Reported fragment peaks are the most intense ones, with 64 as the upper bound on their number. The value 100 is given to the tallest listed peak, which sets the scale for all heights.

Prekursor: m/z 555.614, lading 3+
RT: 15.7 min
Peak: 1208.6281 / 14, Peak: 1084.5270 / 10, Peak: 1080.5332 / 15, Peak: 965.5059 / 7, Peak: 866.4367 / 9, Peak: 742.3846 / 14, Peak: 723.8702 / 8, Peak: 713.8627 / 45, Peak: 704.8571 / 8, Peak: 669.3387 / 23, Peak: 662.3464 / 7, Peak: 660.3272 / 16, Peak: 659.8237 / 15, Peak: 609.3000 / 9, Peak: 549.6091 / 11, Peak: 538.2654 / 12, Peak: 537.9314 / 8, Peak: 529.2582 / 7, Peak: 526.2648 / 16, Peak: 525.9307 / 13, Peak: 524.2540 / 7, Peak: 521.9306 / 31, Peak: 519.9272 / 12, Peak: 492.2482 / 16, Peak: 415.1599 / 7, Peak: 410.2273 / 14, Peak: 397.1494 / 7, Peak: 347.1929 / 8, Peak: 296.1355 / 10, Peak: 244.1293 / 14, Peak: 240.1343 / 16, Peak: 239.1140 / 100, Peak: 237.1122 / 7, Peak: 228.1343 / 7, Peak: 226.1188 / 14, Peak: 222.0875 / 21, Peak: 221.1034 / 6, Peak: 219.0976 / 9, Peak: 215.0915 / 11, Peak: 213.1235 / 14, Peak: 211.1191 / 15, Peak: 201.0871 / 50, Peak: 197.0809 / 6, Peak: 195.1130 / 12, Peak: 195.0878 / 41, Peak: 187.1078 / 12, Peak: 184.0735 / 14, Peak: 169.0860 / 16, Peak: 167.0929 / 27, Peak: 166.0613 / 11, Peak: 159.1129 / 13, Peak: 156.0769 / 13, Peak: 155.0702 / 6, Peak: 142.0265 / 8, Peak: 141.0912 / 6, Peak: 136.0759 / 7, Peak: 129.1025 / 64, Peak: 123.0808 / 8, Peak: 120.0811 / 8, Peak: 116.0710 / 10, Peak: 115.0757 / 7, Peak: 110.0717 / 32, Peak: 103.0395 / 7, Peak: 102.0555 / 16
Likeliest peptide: THGSVVSTRTYEKEA
Match confidence: 90%
Formula: C70H113N21O26
Theoretical neutral mass: 1663.8166 Da
Backbone bonds with an ion: 6 of 14
Organism: Mus musculus
Order not shown by the fragments: S4-V6, S7-E12, E14-A15
What each peak is: 102.0555 is imm(E); 110.0717 is imm(H); 136.0759 is imm(Y); 201.0871 is y(2)-H2O; 211.1191 is a(2); 219.0976 is y(2); 221.1034 is b(2)-H2O; 226.1188 is int. GSV-H2O; 239.1140 is b(2); 244.1293 is int. GSV; 296.1355 is b(3); 347.1929 is y(3); 521.9306 is y(14) 3+; 549.6091 is p-H2O 3+; 659.8237 is b(12) 2+; 660.3272 is b(12) 2+ iso1; 704.8571 is y(13)-H2O 2+; 713.8627 is y(13) 2+; 723.8702 is b(13) 2+; 1084.5270 is y(9)

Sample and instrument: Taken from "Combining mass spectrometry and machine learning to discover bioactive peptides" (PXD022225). organism=Mus musculus. Conditions of this sample: material: brain; strain: C57BL/KS; genotype: Lepr db/+; health: lean control; time: age 15 weeks. Protease digestion: not performed. Fragmentation by HCD.